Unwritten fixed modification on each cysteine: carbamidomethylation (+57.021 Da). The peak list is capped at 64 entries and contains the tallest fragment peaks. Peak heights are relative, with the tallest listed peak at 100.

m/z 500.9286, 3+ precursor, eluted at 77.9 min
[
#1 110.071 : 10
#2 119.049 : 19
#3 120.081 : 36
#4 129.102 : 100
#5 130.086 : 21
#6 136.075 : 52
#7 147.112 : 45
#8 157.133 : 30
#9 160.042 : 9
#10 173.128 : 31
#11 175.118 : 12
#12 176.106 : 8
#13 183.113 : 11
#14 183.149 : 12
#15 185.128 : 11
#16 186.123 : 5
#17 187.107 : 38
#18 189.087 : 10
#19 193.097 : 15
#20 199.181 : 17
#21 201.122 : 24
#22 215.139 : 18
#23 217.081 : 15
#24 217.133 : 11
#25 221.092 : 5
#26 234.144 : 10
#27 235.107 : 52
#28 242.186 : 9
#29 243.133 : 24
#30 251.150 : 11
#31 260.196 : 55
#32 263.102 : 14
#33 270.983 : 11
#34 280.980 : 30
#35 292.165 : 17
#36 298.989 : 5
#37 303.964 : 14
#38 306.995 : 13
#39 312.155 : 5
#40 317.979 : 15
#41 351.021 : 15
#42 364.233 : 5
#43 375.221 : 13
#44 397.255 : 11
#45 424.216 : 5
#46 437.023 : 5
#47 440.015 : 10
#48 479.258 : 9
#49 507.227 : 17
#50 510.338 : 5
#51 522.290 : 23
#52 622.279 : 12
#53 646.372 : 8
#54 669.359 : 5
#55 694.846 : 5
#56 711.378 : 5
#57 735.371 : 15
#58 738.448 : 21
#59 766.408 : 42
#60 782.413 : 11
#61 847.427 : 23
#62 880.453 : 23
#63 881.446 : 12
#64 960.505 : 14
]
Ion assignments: y1 +K = 147.112; y2 +L = 260.196; y3 +D = 375.221; y4 +F = 522.290; y5 +F = 669.359; y6 +P = 766.408; y7 +N = 880.453; b2 +LS = 201.122; b6 = 735.371; y1-H2O = 129.102; y1-NH3 = 130.086; y2-H2O = 242.186; b2-H2O = 183.113; b3-H2O = 312.155; a2 = 173.128; imm F = 120.081; imm Y = 136.075
Best match: LSEYKNPFFDLK (99%)
Modified residues: none; Elemental formula: C72H105N15O20; From protein: ISWI chromatin-remodeling complex ATPase ISW1 (ISW1, P38144); Protein positions: 968-979; Taxon: Saccharomyces cerevisiae; Order not fixed by the main ion series: L1-S2, E3-K5

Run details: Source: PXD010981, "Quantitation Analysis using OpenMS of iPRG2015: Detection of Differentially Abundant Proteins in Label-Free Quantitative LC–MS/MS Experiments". The sample analysed here came from Saccharomyces cerevisiae. Digestion enzyme: trypsin. Acquisition: HCD on Q Exactive.